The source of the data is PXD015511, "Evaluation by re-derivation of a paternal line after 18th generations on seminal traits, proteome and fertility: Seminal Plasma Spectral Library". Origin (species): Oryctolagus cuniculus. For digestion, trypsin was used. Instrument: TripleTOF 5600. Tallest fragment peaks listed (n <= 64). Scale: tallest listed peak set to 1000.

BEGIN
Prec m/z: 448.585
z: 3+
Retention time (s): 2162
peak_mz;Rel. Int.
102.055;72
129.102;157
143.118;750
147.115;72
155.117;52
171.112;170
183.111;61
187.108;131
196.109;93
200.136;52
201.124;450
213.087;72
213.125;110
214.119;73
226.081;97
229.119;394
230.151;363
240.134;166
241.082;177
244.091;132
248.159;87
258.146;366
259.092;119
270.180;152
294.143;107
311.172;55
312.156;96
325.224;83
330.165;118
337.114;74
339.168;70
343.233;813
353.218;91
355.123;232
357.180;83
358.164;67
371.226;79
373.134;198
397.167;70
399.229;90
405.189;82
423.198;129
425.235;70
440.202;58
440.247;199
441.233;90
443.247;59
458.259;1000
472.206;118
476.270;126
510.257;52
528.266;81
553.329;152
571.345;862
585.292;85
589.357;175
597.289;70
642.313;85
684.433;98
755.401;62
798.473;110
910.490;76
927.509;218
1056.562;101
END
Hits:
1. GIVEENILDLTK	almost certain
Formula: C59H102N14O21
Monoisotopic mass: 1342.7344 Da
Intensity explained: 74%
Cleavages seen: 9 of 11
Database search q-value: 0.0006
Measured neutral mass: 1342.733 Da
Fragment ions: imm. E (102.055) | y1-H2O (129.102) | a2 (143.118) | y1 (147.115) | b2 (171.112) | internal-VE-CO (201.124) | internal-EN-H2O (226.081) | internal-VE (229.119) | y2-H2O (230.151) | internal-EE-H2O (241.082) | internal-EN (244.091) | y2 (248.159) | internal-EE (259.092) | b3 (270.180) | internal-DLT-H2O (312.156) | internal-DLT (330.165) | internal-ENI-H2O (339.168) | y3-H2O (343.233) | internal-EEN-H2O (355.123) | internal-ENI (357.180) | internal-VEE (358.164) | internal-EEN (373.134) | b4 (399.229) | y4-H2O (458.259) | internal-VEEN (472.206) | y4 (476.270) | b5-H2O (510.257) | b5 (528.266) | y5-H2O (571.345) | y5 (589.357) | b6 (642.313) | y6-H2O (684.433) | b7 (755.401) | y7-H2O (798.473) | y8-H2O (927.509) | y9-H2O (1056.562)